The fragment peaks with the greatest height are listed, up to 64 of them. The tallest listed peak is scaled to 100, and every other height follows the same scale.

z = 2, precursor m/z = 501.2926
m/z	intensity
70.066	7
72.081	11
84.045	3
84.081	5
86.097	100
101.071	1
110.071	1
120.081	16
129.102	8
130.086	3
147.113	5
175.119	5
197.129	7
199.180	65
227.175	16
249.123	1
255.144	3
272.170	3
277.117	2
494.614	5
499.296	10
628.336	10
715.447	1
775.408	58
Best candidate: LIFENLPR
Posterior probability: 99%
PTMs: none
Monoisotopic mass: 1000.5706 Da
Mass error: +0.1 ppm
Source protein: C4-dicarboxylate ABC transporter (PP_3954, Q88FX3)
Order taken from the database: N5-L6
Annotated peaks:
70.066	7	immonium P
72.081	11	?
84.045	3	immonium E-H2O
84.081	5	?
86.097	100	immonium L/I
101.071	1	?
110.071	1	?
120.081	16	immonium F
129.102	8	?
130.086	3	?
147.113	5	?
175.119	5	y_1
197.129	7	?
199.180	65	a_2
227.175	16	b_2
249.123	1	internal-FE-CO
255.144	3	y_2-NH3
272.170	3	y_2
277.117	2	internal-FE
494.614	5	?
499.296	10	y_4
628.336	10	y_5
715.447	1	?
775.408	58	y_6

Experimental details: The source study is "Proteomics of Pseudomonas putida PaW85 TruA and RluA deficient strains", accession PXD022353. The sample originates from Pseudomonas putida KT2440. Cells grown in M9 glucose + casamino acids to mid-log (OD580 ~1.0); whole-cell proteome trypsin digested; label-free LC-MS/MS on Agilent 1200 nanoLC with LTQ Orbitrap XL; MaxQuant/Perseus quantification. Experimental condition: strain: PaW85 (KT2440 isogenic); material: whole cells; genotype: truA deletion; medium: M9 glucose + casamino acids; time: mid-log phase. The proteins underwent trypsin digestion. Acquisition was done on LTQ Orbitrap XL.